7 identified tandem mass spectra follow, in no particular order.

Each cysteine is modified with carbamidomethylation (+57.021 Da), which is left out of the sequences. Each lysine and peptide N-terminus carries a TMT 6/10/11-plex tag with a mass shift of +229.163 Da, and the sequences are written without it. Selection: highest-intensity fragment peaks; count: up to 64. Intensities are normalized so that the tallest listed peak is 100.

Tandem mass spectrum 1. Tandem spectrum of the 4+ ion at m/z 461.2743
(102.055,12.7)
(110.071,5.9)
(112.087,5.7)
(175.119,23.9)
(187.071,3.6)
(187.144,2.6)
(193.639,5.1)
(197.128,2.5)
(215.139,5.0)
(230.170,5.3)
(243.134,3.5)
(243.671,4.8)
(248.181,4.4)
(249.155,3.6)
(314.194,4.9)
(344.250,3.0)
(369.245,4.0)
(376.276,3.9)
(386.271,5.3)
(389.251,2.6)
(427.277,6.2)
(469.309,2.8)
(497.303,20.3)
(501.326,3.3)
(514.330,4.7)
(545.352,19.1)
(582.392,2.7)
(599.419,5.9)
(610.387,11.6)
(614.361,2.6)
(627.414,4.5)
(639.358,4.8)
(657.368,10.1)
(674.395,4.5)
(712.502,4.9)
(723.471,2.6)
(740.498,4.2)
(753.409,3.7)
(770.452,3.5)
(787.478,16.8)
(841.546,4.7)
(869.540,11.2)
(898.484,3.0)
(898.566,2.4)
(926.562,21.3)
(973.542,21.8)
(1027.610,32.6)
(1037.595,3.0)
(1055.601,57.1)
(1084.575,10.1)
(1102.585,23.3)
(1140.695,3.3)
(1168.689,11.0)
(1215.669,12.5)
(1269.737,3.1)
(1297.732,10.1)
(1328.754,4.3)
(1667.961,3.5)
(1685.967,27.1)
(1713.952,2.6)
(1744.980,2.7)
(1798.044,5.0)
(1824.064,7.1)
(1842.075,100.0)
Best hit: RQLLEGELETLRR (99%)
Theoretical neutral mass: 1841.0686 Da
Cleavages seen: 10 of 12
Species: Homo sapiens
Fragment assignments: y1 175.119, y4 545.352, y5 674.395, y6 787.478, y8 973.542, y9 1102.585, y10 1215.669, y11 1328.754, b1 386.271, b1++ 193.639, b2 514.330, b3 627.414, b4 740.498, b5 869.540, b6 926.562, b7 1055.601, b8 1168.689, b9 1297.732, b12 1667.961, y2-NH3 314.194, y3-NH3 427.277, y5-NH3 657.368, y6-NH3 770.452, y9-H2O 1084.575, b2-NH3 497.303, b2-NH3++ 249.155, b3-NH3 610.387, b4-NH3 723.471, b7-H2O 1037.595, a3 599.419, a4 712.502, a5 841.546, a6 898.566, a7 1027.610, a8 1140.695, a9 1269.737, precursor 1842.075, internal EG 187.071, internal TL-CO 187.144, internal TL-H2O 197.128, internal TL 215.139, internal LE 243.134, E immonium 102.055, R-NH3 immonium 112.087, tag ion 230.170

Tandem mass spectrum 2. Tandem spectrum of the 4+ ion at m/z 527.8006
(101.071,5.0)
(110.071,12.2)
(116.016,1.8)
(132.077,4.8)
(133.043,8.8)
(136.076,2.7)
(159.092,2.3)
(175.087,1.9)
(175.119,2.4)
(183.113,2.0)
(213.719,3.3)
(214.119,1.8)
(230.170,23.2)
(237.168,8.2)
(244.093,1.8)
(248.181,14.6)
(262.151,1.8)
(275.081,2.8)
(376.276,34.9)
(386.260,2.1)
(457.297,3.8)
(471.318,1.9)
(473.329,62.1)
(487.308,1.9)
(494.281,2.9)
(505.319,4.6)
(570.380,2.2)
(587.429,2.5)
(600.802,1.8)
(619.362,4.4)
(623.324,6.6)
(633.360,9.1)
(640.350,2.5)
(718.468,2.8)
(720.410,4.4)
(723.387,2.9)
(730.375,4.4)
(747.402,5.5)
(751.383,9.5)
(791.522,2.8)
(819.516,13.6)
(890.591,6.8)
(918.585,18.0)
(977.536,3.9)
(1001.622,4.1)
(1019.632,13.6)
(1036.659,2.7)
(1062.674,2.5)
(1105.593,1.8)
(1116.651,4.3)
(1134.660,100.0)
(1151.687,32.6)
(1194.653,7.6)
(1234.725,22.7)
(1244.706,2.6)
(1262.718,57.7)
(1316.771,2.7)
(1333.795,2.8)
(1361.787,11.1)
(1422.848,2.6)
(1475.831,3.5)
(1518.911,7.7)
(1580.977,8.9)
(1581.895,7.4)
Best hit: KMTVTDQVNCPK (99%)
Theoretical neutral mass: 2107.1738 Da
Cleavages seen: 11 of 11
Species: Homo sapiens
Fragment assignments: y1 376.276, y2 473.329, y2++ 237.168, y3 633.360, y4 747.402, b1 587.429, b2 718.468, b3 819.516, b4 918.585, b5 1019.632, b6 1134.660, b7 1262.718, b8 1361.787, b9 1475.831, y4-NH3 730.375, b5-H2O 1001.622, b6-H2O 1116.651, b7-H2O 1244.706, a3 791.522, a4 890.591, a7 1234.725, a8 1333.795, internal VN 214.119, internal DQ 244.093, internal NC 275.081, Q immonium 101.071, C(cam) immonium 133.043, tag ion 230.170

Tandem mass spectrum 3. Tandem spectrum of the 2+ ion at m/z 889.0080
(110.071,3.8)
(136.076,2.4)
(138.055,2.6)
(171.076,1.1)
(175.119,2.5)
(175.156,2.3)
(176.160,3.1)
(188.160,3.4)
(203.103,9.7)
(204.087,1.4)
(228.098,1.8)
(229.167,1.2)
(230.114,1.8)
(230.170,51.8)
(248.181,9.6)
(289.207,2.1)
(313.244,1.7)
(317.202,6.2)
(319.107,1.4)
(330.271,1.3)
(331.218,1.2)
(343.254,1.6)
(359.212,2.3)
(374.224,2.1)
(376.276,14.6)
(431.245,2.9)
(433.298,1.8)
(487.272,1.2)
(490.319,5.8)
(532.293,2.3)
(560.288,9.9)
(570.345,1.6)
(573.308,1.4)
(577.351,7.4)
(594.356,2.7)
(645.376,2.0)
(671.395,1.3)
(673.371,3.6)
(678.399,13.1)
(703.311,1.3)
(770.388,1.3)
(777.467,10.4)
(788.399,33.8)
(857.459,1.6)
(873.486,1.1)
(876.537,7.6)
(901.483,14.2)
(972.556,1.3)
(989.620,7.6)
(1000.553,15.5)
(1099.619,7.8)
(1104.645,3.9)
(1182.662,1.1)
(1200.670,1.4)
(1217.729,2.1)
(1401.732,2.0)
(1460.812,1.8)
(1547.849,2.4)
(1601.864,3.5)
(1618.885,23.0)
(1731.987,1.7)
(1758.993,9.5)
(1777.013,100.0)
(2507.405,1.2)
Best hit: SGGELDIVVTSNK (99%)
Theoretical neutral mass: 1776.0035 Da
Cleavages seen: 12 of 12
Species: Homo sapiens
Fragment assignments: y1 376.276, y2 490.319, y3 577.351, y4 678.399, y5 777.467, y6 876.537, y7 989.620, y8 1104.645, y9 1217.729, y12 1460.812, b1 317.202, b2 374.224, b3 431.245, b4 560.288, b5 673.371, b6 788.399, b7 901.483, b8 1000.553, b9 1099.619, b10 1200.670, b12 1401.732, b6-H2O 770.388, b10-H2O 1182.662, a1 289.207, a4 532.293, a5 645.376, a7 873.486, a8 972.556, precursor 1777.013, tag ion 230.170

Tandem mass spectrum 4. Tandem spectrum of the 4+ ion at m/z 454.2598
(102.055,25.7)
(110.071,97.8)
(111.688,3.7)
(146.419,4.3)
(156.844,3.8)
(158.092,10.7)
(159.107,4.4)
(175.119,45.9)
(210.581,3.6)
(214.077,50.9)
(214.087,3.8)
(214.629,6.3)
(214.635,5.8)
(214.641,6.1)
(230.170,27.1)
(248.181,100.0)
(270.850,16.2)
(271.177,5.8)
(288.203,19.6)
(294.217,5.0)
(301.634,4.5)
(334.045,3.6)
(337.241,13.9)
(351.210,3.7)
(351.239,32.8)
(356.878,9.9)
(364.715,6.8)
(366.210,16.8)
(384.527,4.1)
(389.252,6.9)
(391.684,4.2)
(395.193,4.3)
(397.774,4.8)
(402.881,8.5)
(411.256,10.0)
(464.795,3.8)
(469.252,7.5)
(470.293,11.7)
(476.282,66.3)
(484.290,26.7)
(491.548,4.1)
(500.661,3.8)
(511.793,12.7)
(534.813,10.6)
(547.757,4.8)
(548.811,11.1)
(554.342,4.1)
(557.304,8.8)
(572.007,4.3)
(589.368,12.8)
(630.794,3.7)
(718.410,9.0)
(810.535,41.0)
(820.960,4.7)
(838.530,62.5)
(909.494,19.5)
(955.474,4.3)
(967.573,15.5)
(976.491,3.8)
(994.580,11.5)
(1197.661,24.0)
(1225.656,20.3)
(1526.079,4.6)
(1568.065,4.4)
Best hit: KNHEEEISTLR (99%)
Theoretical neutral mass: 1813.0100 Da
Cleavages seen: 10 of 10
Species: Homo sapiens
Fragment assignments: y1 175.119, y2 288.203, y3 389.252, y4 476.282, y5 589.368, y6 718.410, y8 976.491, b1++ 294.217, b2++ 351.239, b3 838.530, b4 967.573, b4++ 484.290, b5++ 548.811, b5+++ 366.210, b6 1225.656, y1-NH3 158.092, y2-NH3 271.177, b3-NH3++ 411.256, a3 810.535, a6 1197.661, E immonium 102.055, H immonium 110.071, tag ion 230.170

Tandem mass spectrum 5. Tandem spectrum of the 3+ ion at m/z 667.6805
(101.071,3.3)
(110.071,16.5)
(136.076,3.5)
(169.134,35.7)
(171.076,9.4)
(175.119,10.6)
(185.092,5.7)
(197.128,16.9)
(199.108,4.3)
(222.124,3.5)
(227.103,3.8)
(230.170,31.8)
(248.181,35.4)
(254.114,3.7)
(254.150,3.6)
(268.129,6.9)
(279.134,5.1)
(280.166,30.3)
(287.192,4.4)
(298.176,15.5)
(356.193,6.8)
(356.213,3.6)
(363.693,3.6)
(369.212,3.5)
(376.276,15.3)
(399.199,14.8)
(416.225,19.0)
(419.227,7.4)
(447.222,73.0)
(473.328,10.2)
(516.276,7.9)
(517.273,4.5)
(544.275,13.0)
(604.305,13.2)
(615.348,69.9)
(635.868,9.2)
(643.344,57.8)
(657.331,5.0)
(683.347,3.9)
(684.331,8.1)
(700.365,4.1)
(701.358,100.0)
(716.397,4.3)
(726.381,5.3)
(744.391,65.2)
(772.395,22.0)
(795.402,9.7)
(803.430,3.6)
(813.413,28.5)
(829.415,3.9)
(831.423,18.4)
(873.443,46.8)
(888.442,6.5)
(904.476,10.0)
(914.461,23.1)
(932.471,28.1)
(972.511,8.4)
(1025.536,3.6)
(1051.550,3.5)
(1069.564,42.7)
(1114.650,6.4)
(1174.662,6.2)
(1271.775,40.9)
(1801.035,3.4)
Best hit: GCPVTSTPVTAPSTPSGR (99%)
Theoretical neutral mass: 2000.0200 Da
Cleavages seen: 15 of 17
Species: Homo sapiens
Fragment assignments: y1 175.119, y4 416.225, y5 517.273, y6 604.305, y7 701.358, y8 772.395, y9 873.443, y10 972.511, y11 1069.564, b1 287.192, b2 447.222, b3 544.275, b4 643.344, b5 744.391, b6 831.423, b7 932.471, y4-NH3 399.199, y7-H2O 683.347, y7-NH3 684.331, y11-H2O 1051.550, b5-H2O 726.381, b6-H2O 813.413, b7-H2O 914.461, a2 419.227, a3 516.276, a4 615.348, a5 716.397, a6 803.430, a7 904.476, internal PV-CO 169.134, internal PS 185.092, internal PV 197.128, internal TP 199.108, internal PVT-H2O 280.166, internal PVT 298.176, internal PVTA 369.212, tag ion 230.170

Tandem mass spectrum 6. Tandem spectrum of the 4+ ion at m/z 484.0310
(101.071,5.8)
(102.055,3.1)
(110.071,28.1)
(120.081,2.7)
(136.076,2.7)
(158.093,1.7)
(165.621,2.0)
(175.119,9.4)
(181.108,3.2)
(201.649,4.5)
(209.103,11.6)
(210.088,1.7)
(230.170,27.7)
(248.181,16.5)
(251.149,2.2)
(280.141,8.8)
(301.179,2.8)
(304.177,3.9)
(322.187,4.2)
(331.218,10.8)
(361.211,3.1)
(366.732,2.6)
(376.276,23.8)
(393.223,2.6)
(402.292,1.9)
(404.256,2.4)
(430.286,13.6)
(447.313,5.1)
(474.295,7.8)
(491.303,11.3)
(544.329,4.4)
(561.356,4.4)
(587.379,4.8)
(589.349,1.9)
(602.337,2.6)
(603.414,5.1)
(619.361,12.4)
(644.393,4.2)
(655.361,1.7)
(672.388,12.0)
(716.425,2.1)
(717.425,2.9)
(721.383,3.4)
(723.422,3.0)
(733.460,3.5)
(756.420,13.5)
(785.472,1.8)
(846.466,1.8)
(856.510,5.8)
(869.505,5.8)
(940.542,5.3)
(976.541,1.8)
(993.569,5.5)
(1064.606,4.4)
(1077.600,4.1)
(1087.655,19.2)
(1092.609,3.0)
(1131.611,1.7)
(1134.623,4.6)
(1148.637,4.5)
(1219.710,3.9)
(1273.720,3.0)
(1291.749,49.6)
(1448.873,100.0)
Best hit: TVNQLAHALHQDK (99%)
Theoretical neutral mass: 1932.0947 Da
Cleavages seen: 12 of 12
Species: Homo sapiens
Fragment assignments: y1 376.276, y2 491.303, y3 619.361, y4 756.420, y5 869.505, y6 940.542, y7 1077.600, y8 1148.637, b1 331.218, b2 430.286, b3 544.329, b4 672.388, b5 785.472, b6 856.510, b7 993.569, b8 1064.606, b9++ 589.349, y3-NH3 602.337, y3-H2O++ 301.179, y8-NH3 1131.611, b4-NH3 655.361, b7-NH3 976.541, a2 402.292, a4 644.393, internal AHA 280.141, internal LAH 322.187, internal LAHA 393.223, Q immonium 101.071, H immonium 110.071, tag ion 230.170

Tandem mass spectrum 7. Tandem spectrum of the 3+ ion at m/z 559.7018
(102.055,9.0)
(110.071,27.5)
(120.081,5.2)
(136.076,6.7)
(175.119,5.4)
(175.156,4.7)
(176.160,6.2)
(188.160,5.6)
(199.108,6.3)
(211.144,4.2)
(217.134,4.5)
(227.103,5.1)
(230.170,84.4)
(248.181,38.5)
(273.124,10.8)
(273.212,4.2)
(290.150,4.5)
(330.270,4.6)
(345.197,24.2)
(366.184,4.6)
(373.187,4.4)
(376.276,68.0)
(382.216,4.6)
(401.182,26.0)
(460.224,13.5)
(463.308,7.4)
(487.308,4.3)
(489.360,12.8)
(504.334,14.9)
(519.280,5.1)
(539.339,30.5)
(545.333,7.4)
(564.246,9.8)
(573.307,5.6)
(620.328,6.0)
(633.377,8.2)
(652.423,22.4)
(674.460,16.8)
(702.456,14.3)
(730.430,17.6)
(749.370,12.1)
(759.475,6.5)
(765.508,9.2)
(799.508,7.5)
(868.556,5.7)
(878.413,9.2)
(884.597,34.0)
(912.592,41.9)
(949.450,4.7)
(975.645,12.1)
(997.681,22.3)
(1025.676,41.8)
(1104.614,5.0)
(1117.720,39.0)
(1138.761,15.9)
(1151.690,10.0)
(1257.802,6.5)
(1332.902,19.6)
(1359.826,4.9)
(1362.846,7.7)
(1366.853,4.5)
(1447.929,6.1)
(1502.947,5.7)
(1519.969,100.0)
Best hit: DKPLIIYK (99%)
Theoretical neutral mass: 1676.0845 Da
Cleavages seen: 7 of 7
Species: Homo sapiens
Fragment assignments: y1 376.276, y2 539.339, y3 652.423, y4 765.508, y6 975.645, y7 1332.902, b1 345.197, b2 702.456, b3 799.508, b4 912.592, b5 1025.676, b6 1138.761, b5-H2O++ 504.334, a2 674.460, a4 884.597, a5 997.681, Y immonium 136.076, tag ion 230.170

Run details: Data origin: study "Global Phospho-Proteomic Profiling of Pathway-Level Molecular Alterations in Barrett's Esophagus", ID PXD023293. The sample is from Homo sapiens. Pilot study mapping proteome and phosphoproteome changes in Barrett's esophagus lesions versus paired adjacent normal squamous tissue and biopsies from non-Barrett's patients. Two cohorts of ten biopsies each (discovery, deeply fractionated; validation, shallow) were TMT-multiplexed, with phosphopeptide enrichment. Proteins were proteolysed with trypsin. Instrument | Q Exactive HF-X. These are deconvoluted peaks, so an ion of higher charge, the precursor included, can appear at its 1+ m/z.